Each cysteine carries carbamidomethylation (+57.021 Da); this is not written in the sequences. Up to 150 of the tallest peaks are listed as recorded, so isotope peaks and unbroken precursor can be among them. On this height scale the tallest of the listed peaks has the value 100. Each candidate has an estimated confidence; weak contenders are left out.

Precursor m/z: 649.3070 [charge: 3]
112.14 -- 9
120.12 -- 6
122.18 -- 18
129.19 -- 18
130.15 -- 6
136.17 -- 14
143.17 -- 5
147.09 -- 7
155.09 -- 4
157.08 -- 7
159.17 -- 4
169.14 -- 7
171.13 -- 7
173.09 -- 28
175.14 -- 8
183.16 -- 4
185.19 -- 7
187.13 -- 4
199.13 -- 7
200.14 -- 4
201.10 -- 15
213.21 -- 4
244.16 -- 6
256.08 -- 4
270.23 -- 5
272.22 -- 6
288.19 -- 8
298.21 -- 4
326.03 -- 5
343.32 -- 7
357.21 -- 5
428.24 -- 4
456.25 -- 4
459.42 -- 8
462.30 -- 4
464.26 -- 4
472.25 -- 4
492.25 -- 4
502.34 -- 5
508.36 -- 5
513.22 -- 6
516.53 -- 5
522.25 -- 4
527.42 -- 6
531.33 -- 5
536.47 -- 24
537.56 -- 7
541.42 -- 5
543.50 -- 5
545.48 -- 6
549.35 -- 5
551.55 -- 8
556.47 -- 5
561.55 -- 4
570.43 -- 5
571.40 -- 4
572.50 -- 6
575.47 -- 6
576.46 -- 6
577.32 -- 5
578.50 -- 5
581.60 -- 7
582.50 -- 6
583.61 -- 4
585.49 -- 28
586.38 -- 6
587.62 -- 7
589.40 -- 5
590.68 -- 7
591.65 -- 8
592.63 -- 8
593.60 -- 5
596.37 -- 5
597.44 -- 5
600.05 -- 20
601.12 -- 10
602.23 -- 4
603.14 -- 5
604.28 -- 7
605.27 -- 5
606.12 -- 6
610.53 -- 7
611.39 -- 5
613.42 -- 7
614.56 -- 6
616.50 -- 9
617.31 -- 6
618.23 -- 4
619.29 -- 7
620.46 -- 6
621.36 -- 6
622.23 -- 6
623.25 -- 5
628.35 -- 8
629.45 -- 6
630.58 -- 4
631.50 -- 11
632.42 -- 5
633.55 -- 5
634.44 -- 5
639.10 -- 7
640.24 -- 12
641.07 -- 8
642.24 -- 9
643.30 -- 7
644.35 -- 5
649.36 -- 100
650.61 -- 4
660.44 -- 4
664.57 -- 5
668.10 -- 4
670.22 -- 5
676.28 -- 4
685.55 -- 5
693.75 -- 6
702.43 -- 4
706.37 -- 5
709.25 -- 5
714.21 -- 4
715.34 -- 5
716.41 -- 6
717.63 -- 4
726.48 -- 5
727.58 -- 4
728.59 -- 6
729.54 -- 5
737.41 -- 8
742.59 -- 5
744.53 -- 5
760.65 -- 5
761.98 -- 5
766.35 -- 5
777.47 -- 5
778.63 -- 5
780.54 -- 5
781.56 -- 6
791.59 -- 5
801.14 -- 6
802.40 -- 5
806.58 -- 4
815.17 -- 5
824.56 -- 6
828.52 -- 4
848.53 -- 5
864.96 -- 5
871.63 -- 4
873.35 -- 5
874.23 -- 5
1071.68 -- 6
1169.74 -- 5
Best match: SLSSSDSLPGS[+79.9663]PTHGLPAR (98%)
PTMs: phosphorylation on S11 | Theoretical neutral mass: 1944.8942 Da | Bond coverage: 12 of 18 | Protein: Microtubule-associated serine/threonine-protein kinase 1 (MAST1, Q9Y2H9) | Protein positions: 1117-1135 | Organism: Homo sapiens | Neutral mass: 1944.899 Da
Ion assignments: a2 at 173.09, y11²⁺ at 585.49, y11-H3PO4²⁺ or y10²⁺ at 536.47, b13-H3PO4²⁺ at 600.05, b2 at 201.10, b13-H2O²⁺ or b13-NH3²⁺ at 640.24, parent-H3PO4³⁺ at 616.50, y12²⁺ at 642.24, y1 at 175.14, b3 at 288.19, y3 at 343.32, y5 at 513.22, y8 at 848.53, y9²⁺ at 508.36, y13²⁺ at 685.55, b8 at 777.47, b5 at 462.30, y4 at 456.25

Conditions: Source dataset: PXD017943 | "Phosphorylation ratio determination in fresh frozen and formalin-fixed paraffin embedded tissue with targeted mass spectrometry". Species sampled: Homo sapiens. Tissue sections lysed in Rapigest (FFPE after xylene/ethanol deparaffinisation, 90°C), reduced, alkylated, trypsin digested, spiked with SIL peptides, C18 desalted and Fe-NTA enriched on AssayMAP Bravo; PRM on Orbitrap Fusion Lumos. The instrument was Orbitrap Fusion Lumos. Fragment tolerance: 0.5 m/z.